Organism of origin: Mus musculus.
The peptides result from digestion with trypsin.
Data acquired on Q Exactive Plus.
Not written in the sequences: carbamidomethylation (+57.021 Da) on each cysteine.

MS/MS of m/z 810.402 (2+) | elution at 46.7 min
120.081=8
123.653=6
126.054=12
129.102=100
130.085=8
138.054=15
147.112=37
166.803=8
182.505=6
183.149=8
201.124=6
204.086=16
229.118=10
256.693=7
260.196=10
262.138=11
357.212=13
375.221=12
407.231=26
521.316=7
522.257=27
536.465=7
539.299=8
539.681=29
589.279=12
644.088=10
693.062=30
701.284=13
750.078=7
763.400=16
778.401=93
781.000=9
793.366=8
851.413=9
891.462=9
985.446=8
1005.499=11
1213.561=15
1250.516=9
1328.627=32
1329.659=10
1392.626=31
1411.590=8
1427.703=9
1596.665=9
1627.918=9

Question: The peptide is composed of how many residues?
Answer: Peptide length = 14 residues.

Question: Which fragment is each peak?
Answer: 147.11 -> y1 | 260.20 -> y2 | 407.23 -> y3 | 522.26 -> y4 | 763.40 -> y7 | 891.46 -> y8 | 1005.50 -> y9 | 1392.63 -> y12 | 357.21 -> b3 | 985.45 -> b9 | 1213.56 -> b11 | 129.10 -> y1-H2O | 130.09 -> y1-NH3 | 1328.63 -> y12-CH4SO | 1427.70 -> y13-CH4SO | 778.40 -> precursor-CH4SO++

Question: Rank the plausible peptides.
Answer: KVEEENQGAIDM(ox)IK 0.99

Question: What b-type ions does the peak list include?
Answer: b3, b9 and b11.